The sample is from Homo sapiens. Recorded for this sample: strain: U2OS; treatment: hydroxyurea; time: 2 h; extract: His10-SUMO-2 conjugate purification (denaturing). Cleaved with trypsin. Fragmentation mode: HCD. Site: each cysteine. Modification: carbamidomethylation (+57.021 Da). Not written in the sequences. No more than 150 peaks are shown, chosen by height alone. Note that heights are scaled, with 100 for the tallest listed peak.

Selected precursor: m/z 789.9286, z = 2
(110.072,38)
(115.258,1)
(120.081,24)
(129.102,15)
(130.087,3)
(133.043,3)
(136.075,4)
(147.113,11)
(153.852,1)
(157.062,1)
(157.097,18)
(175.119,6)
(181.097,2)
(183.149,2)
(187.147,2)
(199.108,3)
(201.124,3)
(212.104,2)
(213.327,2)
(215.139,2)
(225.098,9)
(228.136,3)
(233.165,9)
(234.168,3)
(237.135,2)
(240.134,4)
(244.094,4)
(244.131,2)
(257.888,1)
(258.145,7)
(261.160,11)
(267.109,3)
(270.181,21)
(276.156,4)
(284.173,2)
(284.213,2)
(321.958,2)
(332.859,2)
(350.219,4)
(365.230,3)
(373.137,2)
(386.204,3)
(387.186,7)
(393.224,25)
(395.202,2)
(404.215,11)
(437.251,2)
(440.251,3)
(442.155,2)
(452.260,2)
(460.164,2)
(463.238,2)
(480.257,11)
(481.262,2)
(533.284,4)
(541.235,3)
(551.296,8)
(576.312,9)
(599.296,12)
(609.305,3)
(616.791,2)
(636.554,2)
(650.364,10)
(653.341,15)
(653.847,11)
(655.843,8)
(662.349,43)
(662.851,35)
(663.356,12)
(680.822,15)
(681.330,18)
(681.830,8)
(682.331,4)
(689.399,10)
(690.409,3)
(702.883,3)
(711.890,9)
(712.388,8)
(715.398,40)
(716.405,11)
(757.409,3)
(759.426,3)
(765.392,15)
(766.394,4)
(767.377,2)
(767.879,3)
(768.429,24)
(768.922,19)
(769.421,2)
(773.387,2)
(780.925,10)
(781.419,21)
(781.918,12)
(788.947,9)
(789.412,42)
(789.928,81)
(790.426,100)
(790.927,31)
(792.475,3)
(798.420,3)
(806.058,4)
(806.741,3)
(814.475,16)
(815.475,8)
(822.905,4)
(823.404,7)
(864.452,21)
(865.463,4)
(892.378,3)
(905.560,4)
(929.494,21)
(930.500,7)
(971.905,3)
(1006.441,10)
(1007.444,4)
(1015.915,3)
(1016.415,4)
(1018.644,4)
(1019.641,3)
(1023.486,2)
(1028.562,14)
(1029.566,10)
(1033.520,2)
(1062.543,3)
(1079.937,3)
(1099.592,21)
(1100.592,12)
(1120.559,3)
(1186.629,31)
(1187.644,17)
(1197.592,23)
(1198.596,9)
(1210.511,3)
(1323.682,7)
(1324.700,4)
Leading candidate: (carb)-LVHSAVDVPTIQEK
Probability: 99%
PTMs: carbamylation on the N-terminus
Theoretical neutral mass: 1577.8413 Da
Precursor error: +0.8 ppm
Cleavages seen: 12 of 13
Protein match: Zinc finger MYND domain-containing protein 11 (ZMYND11, Q15326)
Position in protein: 191-204
Residues the ladder does not order: P9-T10
What each peak is:
* 790.426 = parent 2+ iso1
* 789.928 = parent 2+
* 662.349 = y12 2+
* 715.398 = y6
* 110.072 = Imm-H
* 662.851 = y12 2+ iso1
* 790.927 = parent 2+ iso2
* 1186.629 = y11
* 393.224 = b3
* 781.419 = parent-NH3 2+
* 1099.592 = y10
* 864.452 = b8
* 929.494 = y8
* 157.097 = b1
* 814.475 = y7
* 765.392 = b7
* 129.102 = a1
* 653.341 = y12-H2O 2+
* 1028.562 = y9
* 1100.592 = y10 iso1
* 781.918 = parent-NH3 2+ iso1
* 663.356 = y12 2+ iso2
* 480.257 = b4
* 147.113 = y1
* 653.847 = y12-H2O 2+ iso1
* 716.405 = y6 iso1
* 404.215 = y3
* 1029.566 = y9 iso1
* 650.364 = b6
* 780.925 = parent-H2O 2+
* 225.098 = internal-HS
* 711.890 = y13 2+
* 712.388 = y13 2+ iso1
* 551.296 = b5
* 815.475 = y7 iso1
* 387.186 = y3-NH3
* 930.500 = y8 iso1
* 1323.682 = y12
* 258.145 = y2-H2O
* 865.463 = b8 iso1
* 533.284 = b5-H2O
* 766.394 = b7 iso1
* 276.156 = y2
* 1062.543 = b10
* 386.204 = y3-H2O
* 199.108 = internal-PT
* 440.251 = internal-PTIQ
* 702.883 = y13-H2O 2+
* 365.230 = a3
* 130.087 = y1-NH3
* 481.262 = b4 iso1
* 395.202 = internal-VHSA
* 237.135 = internal-VH
* 181.097 = internal-PT-H2O
* 452.260 = a4
* 215.139 = internal-TI